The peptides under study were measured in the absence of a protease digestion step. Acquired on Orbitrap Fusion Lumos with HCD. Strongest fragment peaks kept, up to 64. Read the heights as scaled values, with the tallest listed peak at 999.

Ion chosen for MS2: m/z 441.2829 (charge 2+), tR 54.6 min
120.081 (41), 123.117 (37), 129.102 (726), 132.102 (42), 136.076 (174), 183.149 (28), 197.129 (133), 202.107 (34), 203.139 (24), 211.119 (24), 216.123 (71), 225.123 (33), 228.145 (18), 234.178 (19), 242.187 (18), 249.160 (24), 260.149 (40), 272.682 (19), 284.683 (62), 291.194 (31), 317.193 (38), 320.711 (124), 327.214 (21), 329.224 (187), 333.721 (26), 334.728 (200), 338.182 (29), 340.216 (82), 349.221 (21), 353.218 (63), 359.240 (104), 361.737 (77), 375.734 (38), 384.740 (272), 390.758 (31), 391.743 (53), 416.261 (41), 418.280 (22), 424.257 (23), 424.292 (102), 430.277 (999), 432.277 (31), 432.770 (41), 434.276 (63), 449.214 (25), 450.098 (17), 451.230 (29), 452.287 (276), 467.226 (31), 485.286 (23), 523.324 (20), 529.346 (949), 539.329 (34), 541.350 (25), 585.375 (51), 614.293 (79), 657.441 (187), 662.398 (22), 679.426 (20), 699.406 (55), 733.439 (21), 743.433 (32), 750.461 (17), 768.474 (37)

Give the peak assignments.
y1 +L at 132.10 | y2 +A at 203.14 | y3 +R at 359.24 | y4 +A at 430.28 | y5 +V at 529.35 | y6 +K at 657.44 | y6²⁺ at 329.22 | b2 +[-17.0265]-QL at 225.12 | b3 +K at 353.22 | b4 +V at 452.29 | b5 +A at 523.32 | b6 +R at 679.43 | b6²⁺ at 340.22 | b7 +A at 750.46 | b7²⁺ at 375.73 | y6-NH3²⁺ at 320.71 | b4-H2O at 434.28 | b6-NH3 at 662.40 | b7-NH3 at 733.44 | a2 at 197.13 | a4 at 424.29 | prec-H2O²⁺ at 432.28 | prec-NH3²⁺ at 432.77 | internal-AR at 228.15 | internal-LK at 242.19 | internal-VAR at 327.21

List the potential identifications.
[-17.0265]-QLKVARAL, secure, 99%

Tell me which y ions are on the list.
y1, y2, y3, y4, y5 and y6.

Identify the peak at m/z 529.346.
The peak at m/z 529.346 is the ion y5, which here means the last 5 residues (VARAL), charge 1+.